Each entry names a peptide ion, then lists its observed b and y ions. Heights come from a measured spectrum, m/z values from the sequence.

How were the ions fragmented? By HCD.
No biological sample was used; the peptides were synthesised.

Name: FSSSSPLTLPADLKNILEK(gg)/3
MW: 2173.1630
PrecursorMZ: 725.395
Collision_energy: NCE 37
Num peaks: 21
235.108 56 b2
261.156 100 y1
322.140 8 b3
390.198 26 y2
496.204 4 b5
503.282 29 y3
616.366 11 y4
627.856 19 y10 2+
684.398 3 y11 2+
706.341 3 b7
730.409 15 y5
807.388 2 b8
836.451 3 b16 2+
839.991 4 y14 2+
858.504 18 y6
971.588 19 y7
1086.615 12 y8
1157.652 8 y9
1254.705 88 y10
1367.789 9 y11
1468.837 7 y12

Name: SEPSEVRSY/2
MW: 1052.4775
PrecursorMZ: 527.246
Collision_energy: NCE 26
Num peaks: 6
217.082 10 b2
419.209 100 y7 2+
524.283 2 y4
653.325 2 y5
740.357 5 y6
837.410 24 y7

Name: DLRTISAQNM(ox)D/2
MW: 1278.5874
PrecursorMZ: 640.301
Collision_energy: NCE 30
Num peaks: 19
134.045 1 y1
229.118 2 b2
281.080 51 y2
379.214 2 b7 2+
385.219 17 b3
395.123 48 y3
443.243 12 b8 2+
486.267 14 b4
500.265 19 b9 2+
523.182 10 y4
573.782 32 b10 2+
594.219 6 y5
599.351 60 b5
681.251 9 y6
686.383 38 b6
757.420 59 b7
885.479 100 b8
999.522 50 b9
1051.484 3 y9

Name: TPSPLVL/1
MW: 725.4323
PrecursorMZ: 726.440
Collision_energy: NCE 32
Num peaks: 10
199.108 50 b2
231.170 36 y2
286.140 33 b3
344.254 5 y3
383.193 23 b4
441.307 100 y4
496.277 77 b5
528.339 13 y5
595.345 67 b6
625.392 10 y6

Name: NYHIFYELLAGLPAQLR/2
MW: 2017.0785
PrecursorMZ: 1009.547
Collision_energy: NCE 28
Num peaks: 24
175.119 10 y1
288.203 6 y2
415.172 99 b3
416.262 3 y3
528.257 78 b4
584.352 100 y5
675.325 33 b5
697.436 18 y6
754.457 93 y7
825.494 82 y8
838.388 23 b6
870.993 50 y15 2+
938.578 53 y9
967.431 35 b7
1051.662 34 y10
1080.515 41 b8
1180.705 39 y11
1193.599 39 b9
1264.636 38 b10
1321.658 20 b11
1343.768 44 y12
1434.742 22 b12
1490.837 72 y13
1603.921 22 y14

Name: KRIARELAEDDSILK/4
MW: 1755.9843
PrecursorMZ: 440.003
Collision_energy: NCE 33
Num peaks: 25
147.113 82 y1
187.144 5 y3 2+
230.660 3 y4 2+
252.161 2 b6 3+
260.197 99 y2
285.203 2 b2
288.174 1 y5 2+
289.856 3 b7 3+
313.216 5 b5 2+
313.535 6 b8 3+
356.549 7 b9 3+
373.281 29 y3
377.738 26 b6 2+
394.891 6 b10 3+
434.280 32 b7 2+
460.313 45 y4
469.798 100 b8 2+
534.320 72 b9 2+
575.340 25 y5
591.833 91 b10 2+
649.347 74 b11 2+
690.367 19 y6
692.863 22 b12 2+
749.405 2 b13 2+
819.409 2 y7

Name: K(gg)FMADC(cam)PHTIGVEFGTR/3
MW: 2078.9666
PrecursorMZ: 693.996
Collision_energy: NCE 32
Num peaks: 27
175.119 10 y1
261.131 5 b3 2+
276.167 3 y2
333.188 10 y3
390.214 19 b2
480.257 24 y4
521.254 21 b3
551.234 7 b8 2+
558.793 25 y10 2+
592.291 5 b4
601.758 4 b9 2+
607.320 28 y11 2+
609.299 15 y5
687.335 29 y12 2+
707.318 5 b5
708.367 10 y6
736.345 5 b12 2+
744.849 18 y13 2+
765.389 81 y7
780.367 49 y14 2+
845.887 100 y15 2+
867.349 6 b6
878.473 61 y8
919.422 52 y16 2+
979.521 71 y9
1116.580 20 y10
1213.632 36 y11

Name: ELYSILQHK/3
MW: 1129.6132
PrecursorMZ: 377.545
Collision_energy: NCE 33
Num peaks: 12
147.113 18 y1
243.134 5 b2
263.161 9 y4 2+
284.172 90 y2
319.703 15 y5 2+
363.219 21 y6 2+
412.230 21 y3
444.751 11 y7 2+
525.314 100 y4
638.398 30 y5
725.430 46 y6
888.494 1 y7

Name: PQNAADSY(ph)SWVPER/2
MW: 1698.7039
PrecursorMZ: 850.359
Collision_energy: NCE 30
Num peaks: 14
175.119 20 y1
226.119 40 b2
340.162 23 b3
401.214 100 y3
411.199 21 b4
482.236 3 b5
500.283 12 y4
597.263 6 b6
773.394 11 y6
1016.424 6 y7
1103.456 31 y8
1218.483 25 y9
1289.520 27 y10
1474.600 28 y12

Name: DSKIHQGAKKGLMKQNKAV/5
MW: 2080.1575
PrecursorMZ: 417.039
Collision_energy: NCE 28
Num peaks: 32
118.086 65 y1
189.123 35 y2
203.066 24 b2
216.134 35 y4 2+
280.164 6 y5 2+
291.156 47 b5 2+
317.218 18 y3
331.161 6 b3
344.211 6 y6 2+
355.185 35 b6 2+
365.209 71 b10 3+
372.890 12 y10 3+
383.696 12 b7 2+
409.731 29 y7 2+
415.588 12 y11 3+
431.261 29 y4
444.245 29 b4
458.275 71 y13 3+
465.591 18 b13 3+
466.273 76 y8 2+
483.262 35 b9 2+
494.784 100 y9 2+
500.961 29 y14 3+
508.289 35 b14 3+
546.647 53 y15 3+
547.309 24 b10 2+
558.832 24 y10 2+
559.320 41 y5
581.304 53 b5
584.342 35 y16 3+
686.908 12 y13 2+
687.415 29 y6

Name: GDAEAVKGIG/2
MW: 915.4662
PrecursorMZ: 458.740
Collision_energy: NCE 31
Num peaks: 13
173.056 35 b2
189.123 4 y2
244.093 42 b3
372.716 4 y8 2+
373.135 12 b4
374.240 54 y4
444.173 5 b5
473.308 40 y5
544.345 100 y6
671.336 5 b7
673.388 37 y7
728.357 30 b8
744.425 21 y8